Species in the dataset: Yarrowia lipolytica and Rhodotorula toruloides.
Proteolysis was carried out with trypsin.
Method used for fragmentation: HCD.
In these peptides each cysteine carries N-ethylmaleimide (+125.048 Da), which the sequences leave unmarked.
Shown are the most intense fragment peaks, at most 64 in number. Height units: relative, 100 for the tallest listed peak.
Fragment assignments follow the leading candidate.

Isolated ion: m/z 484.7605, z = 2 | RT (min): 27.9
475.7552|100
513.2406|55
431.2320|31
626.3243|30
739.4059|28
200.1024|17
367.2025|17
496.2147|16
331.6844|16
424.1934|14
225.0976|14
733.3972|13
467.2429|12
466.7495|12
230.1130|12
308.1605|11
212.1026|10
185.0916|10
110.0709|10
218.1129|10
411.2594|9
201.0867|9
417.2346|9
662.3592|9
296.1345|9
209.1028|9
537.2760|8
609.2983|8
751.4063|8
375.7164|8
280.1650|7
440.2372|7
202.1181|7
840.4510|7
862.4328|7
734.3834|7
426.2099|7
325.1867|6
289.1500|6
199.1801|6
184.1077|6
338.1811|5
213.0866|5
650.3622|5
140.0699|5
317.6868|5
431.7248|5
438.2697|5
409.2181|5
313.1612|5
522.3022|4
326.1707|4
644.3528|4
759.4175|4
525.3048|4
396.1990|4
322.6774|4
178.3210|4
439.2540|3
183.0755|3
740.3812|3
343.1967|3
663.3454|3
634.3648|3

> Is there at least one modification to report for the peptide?
No, none to report.

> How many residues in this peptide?
The peptide has 9 residues.

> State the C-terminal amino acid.
That is alanine (A).

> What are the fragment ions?
| m/z | ion |
|---|---|
| 218.1129 | y2+ +QA |
| 289.1500 | y3+ +A |
| 426.2099 | y4+ +H |
| 513.2406 | y5+ +S |
| 626.3243 | y6+ +I |
| 739.4059 | y7+ +L |
| 840.4510 | y8+ +T |
| 230.1130 | b2+ +QT |
| 343.1967 | b3+ +L |
| 751.4063 | b7+ |
| 440.2372 | b8++ +Q |
| 200.1024 | y2-H2O+ |
| 201.0867 | y2-NH3+ |
| 496.2147 | y5-NH3+ |
| 609.2983 | y6-NH3+ |
| 212.1026 | b2-H2O+ |
| 213.0866 | b2-NH3+ |
| 325.1867 | b3-H2O+ |
| 326.1707 | b3-NH3+ |
| 438.2697 | b4-H2O+ |
| 439.2540 | b4-NH3+ |
| 525.3048 | b5-H2O+ |
| 662.3592 | b6-H2O+ |
| 663.3454 | b6-NH3+ |
| 331.6844 | b6-H2O++ |
| 733.3972 | b7-H2O+ |
| 734.3834 | b7-NH3+ |
| 367.2025 | b7-H2O++ |
| 862.4328 | b8-NH3+ |
| 431.2320 | b8-H2O++ |
| 431.7248 | b8-NH3++ |
| 202.1181 | a2+ |
| 475.7552 | parent-H2O++ |
| 209.1028 | int. HA |
| 225.0976 | int. SH |
| 296.1345 | int. SHA |
| 338.1811 | int. ISH |
| 409.2181 | int. ISHA |
| 424.1934 | int. SHAQ |
| 110.0709 | imm H |

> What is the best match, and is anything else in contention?
QTLISHAQA (firm)

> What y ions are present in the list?
y2, y3, y4, y5, y6, y7 and y8.

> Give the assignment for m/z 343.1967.
What appears at m/z 343.1967 is b3+, namely the first 3 residues (QTL), charge 1+.